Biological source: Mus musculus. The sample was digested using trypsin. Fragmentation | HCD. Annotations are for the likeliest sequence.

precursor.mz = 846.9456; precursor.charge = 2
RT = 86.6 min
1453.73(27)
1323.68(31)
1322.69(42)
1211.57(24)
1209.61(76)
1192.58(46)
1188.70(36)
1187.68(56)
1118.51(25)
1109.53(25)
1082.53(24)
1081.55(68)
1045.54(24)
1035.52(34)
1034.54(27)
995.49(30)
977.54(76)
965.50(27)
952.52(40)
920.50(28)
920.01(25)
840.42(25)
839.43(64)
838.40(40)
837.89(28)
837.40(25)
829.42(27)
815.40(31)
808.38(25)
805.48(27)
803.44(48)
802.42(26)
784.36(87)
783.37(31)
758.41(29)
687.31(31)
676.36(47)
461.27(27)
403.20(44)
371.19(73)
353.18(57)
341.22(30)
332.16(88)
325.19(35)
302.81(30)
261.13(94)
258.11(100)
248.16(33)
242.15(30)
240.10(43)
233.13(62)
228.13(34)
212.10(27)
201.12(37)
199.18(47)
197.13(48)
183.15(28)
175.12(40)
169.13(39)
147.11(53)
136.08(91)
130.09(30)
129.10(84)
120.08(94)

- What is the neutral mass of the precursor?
  The neutral mass is 1691.877 Da, from (m/z − 1.00728) × 2.

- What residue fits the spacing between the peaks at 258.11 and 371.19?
  Here the gap is 113.08, a match for leucine or isoleucine (L/I) with its residue mass of 113.08.

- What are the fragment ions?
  {"147.11": "y1 +K", "461.27": "y4 +VQS", "676.36": "y6 +SQ", "839.43": "y7 +Y", "952.52": "y8 +I", "1081.55": "y9 +E", "1209.61": "y10 +Q", "1322.69": "y11 +I", "258.11": "b2 +EQ", "371.19": "b3 +I", "129.10": "y1-H2O", "130.09": "y1-NH3", "1192.58": "y10-NH3", "240.10": "b2-H2O", "353.18": "b3-H2O", "136.08": "Imm-Y"}

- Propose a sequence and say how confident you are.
  1. EQIIQEIYSQVQSK - high